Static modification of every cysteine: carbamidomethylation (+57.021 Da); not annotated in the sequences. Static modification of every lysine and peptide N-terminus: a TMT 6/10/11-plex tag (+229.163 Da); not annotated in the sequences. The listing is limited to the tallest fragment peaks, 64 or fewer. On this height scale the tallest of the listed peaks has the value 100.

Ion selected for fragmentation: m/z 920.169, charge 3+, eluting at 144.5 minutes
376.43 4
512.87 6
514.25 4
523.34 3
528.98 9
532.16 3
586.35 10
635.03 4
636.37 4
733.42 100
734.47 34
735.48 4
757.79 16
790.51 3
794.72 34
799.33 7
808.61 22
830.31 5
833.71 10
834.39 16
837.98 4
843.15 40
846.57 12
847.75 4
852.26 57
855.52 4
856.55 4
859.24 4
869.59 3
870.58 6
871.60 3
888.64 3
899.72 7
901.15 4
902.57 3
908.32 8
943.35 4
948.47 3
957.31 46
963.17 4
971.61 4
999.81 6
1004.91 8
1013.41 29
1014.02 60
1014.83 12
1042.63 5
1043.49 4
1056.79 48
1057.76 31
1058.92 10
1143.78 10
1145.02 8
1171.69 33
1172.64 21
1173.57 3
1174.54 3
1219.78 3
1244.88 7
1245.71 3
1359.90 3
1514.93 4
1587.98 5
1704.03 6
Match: QHFDLTAEPMDTSPIIPLFK (almost certain)
PTMs: only the fixed ones | Calculated mass: 2757.4817 Da | Explained intensity: 73% | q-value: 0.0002 | Protein match: Uncharacterized protein (PAPYR_10929, A0ABQ8U7J3) | Location: 34-53 | Taxon: Paratrimastix pyriformis | Measured neutral mass: 2757.485 Da
Annotation:
376.43 4 y1
512.87 6 ?
514.25 4 ?
523.34 3 y2
528.98 9 y7²⁺
532.16 3 ?
586.35 10 b8²⁺
635.03 4 b9²⁺
636.37 4 y3
733.42 100 y4
734.47 34 y4 iso1
735.48 4 ?
757.79 16 b11²⁺
790.51 3 ?
794.72 34 y12²⁺
799.33 7 ?
808.61 22 b12²⁺
830.31 5 ?
833.71 10 ?
834.39 16 ?
837.98 4 ?
843.15 40 b13-H2O²⁺
846.57 12 y5
847.75 4 y5 iso1
852.26 57 b13²⁺
855.52 4 ?
856.55 4 ?
859.24 4 y13²⁺
869.59 3 ?
870.58 6 b5
871.60 3 b5 iso1
888.64 3 ?
899.72 7 ?
901.15 4 ?
902.57 3 ?
908.32 8 ?
943.35 4 ?
948.47 3 ?
957.31 46 b15²⁺
963.17 4 ?
971.61 4 b6
999.81 6 ?
1004.91 8 ?
1013.41 29 b16²⁺
1014.02 60 ?
1014.83 12 ?
1042.63 5 b7
1043.49 4 b7 iso1
1056.79 48 y7
1057.76 31 y7 iso1
1058.92 10 ?
1143.78 10 y8
1145.02 8 ?
1171.69 33 b8
1172.64 21 b8 iso1
1173.57 3 ?
1174.54 3 ?
1219.78 3 ?
1244.88 7 y9
1245.71 3 y9 iso1
1359.90 3 y10
1514.93 4 ?
1587.98 5 y12
1704.03 6 ?

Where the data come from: Source organism: Paratrimastix pyriformis. Digest: trypsin. Mass spectrometer Orbitrap Fusion, fragmentation CID. The fragment scans are low resolution (about ±0.5 m/z).